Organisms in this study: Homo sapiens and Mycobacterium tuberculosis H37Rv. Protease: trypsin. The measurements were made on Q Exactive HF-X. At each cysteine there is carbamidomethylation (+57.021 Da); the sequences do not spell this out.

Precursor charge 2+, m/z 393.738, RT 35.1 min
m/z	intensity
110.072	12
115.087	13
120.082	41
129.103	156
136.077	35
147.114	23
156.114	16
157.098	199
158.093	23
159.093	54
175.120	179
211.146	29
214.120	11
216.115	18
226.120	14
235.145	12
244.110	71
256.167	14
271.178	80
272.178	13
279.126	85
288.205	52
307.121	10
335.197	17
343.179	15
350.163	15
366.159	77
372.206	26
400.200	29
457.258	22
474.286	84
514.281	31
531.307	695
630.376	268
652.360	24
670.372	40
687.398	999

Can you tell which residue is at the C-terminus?
R (arginine).

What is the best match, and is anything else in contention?
VGVGWIR, probability 95%

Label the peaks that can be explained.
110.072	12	unassigned
115.087	13	unassigned
120.082	41	unassigned
129.103	156	a2
136.077	35	unassigned
147.114	23	unassigned
156.114	16	unassigned
157.098	199	b2
158.093	23	y1-NH3
159.093	54	immonium W
175.120	179	y1
211.146	29	unassigned
214.120	11	int(GVG)
216.115	18	int(GW-CO)
226.120	14	unassigned
235.145	12	unassigned
244.110	71	int(GW)
256.167	14	b3
271.178	80	y2-NH3
272.178	13	unassigned
279.126	85	unassigned
288.205	52	y2
307.121	10	unassigned
335.197	17	unassigned
343.179	15	int(VGW)
350.163	15	unassigned
366.159	77	unassigned
372.206	26	unassigned
400.200	29	int(GVGW)
457.258	22	y3-NH3
474.286	84	y3
514.281	31	y4-NH3
531.307	695	y4
630.376	268	y5
652.360	24	unassigned
670.372	40	y6-NH3
687.398	999	y6

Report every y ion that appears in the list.
y1, y2, y3, y4, y5 and y6.

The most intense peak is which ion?
You are looking at y6 at m/z 687.398, which corresponds to the last 6 residues (GVGWIR), charge 1+.

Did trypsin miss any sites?
No missed sites.